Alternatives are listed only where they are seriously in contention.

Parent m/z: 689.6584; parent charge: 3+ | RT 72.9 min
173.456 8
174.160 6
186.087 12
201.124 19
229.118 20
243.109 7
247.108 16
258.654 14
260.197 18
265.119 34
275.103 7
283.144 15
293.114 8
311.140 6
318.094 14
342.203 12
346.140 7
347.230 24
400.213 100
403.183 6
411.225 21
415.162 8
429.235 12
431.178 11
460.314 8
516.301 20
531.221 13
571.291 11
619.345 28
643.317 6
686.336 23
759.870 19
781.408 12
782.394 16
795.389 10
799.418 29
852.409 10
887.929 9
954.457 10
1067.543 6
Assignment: EYANAFTELNDPADQRGR, probability 90%
PTMs: none
Formula: C87H131N27O32
Monoisotopic mass: 2065.9453 Da
Explained intensity: 55%
Backbone bonds with an ion: 8 of 17
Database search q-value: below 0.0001
Observed mass: 2065.953 Da
Order taken from the database: E1-Y2, T7-E8, L9-D11, P12-D14, Q15-R18
Ions assigned: 186.087: internal AN, 258.654: y4++, 265.119: a2, 275.103: b2-H2O, 293.114: b2, 346.140: b3-H2O, 400.213: y7++, 516.301: y4, 531.221: b5-H2O, 571.291: y10++, 686.336: y12++, 759.870: y13++, 781.408: y7-H2O, 782.394: y7-NH3, 795.389: y14++, 799.418: y7, 852.409: y15++, 887.929: y16++

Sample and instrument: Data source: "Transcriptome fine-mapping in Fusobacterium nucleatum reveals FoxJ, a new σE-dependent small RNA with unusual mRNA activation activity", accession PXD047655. The sample was prepared from Fusobacterium nucleatum subsp. nucleatum ATCC 23726. Digestion protease: trypsin. How were the spectra acquired? On Orbitrap Fusion, using HCD.